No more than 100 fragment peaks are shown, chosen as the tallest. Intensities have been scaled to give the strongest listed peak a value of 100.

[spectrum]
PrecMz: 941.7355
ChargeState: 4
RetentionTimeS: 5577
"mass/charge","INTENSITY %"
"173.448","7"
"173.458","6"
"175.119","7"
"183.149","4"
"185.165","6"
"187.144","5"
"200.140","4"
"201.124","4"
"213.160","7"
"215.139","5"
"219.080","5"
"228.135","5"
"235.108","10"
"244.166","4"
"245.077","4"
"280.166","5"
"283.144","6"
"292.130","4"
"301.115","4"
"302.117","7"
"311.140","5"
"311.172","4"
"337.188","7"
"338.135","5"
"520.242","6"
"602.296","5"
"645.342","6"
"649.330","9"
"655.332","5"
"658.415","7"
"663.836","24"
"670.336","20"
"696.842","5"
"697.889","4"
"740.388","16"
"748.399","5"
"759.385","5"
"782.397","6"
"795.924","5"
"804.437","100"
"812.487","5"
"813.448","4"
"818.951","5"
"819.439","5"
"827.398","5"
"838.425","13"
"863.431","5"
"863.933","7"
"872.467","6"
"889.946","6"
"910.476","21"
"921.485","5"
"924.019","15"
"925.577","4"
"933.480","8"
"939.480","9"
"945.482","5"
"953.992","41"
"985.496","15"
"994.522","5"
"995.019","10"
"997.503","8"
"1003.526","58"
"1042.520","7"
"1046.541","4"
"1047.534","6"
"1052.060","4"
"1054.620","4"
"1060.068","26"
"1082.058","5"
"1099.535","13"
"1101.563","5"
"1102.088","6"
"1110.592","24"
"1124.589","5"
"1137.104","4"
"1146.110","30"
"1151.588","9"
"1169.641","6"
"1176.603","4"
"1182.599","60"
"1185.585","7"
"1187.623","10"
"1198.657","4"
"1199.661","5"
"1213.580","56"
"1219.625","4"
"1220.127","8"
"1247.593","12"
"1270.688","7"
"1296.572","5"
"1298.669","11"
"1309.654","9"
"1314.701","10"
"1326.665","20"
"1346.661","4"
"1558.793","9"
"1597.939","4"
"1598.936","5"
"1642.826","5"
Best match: (pyro)-QLGMTRPAFGGNLM(ox)ATIVSPDHRPQMATVRPGVMK, 90%
Mods: cyclisation to pyroglutamate on the N-terminus and oxidation on M14; Calculated monoisotopic mass: 3762.8943 Da; Precursor error: +4.9 ppm; Matched intensity: 57%; Bond coverage: 15 of 34; Source protein: Electron transfer flavoprotein FAD-binding domain protein (etfA, D5RDU7); Protein's organism: Fusobacterium nucleatum
Fragment annotation: 1314.701 [y(12)+]; 804.437 [y(14)++]; 910.476 [y(16)++]; 953.992 [y(17)++]; 1003.526 [y(18)++]; 1060.068 [y(19)++]; 1110.592 [y(20)++]; 1146.110 [y(21)++]; 1219.625 [y(22)++]; 670.336 [b(6)+]; 838.425 [b(8)+]; 985.496 [b(9)+]; 1042.520 [b(10)+]; 1099.535 [b(11)+]; 1213.580 [b(12)+]; 1326.665 [b(13)+]; 663.836 [b(13)++]; 795.924 [y(14)-NH3++]; 945.482 [y(17)-NH3++]; 994.522 [y(18)-H2O++]; 995.019 [y(18)-NH3++]; 1102.088 [y(20)-NH3++]; 1137.104 [y(21)-H2O++]; 1187.623 [y(22)-CH4SO++]; 1185.585 [a(12)+]; 1298.669 [a(13)+]; 185.165 [int. IV-CO]; 187.144 [int. TI-CO]; 200.140 [int. NL-CO]; 201.124 [int. TV]; 213.160 [int. IV]; 215.139 [int. TI]; 219.080 [int. M(ox)A]; 228.135 [int. NL]; 1220.127 [y(22)++ isotope]

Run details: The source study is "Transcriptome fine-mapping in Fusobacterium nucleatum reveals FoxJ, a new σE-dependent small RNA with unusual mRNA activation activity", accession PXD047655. Species: Fusobacterium nucleatum subsp. nucleatum ATCC 23726. Experimental condition: strain: ATCC 23726; material: cells; genome: NZ_CP028109.1. The protein sample was treated with trypsin for digestion. The fragmentation method was HCD, and the measurements were made on Orbitrap Fusion.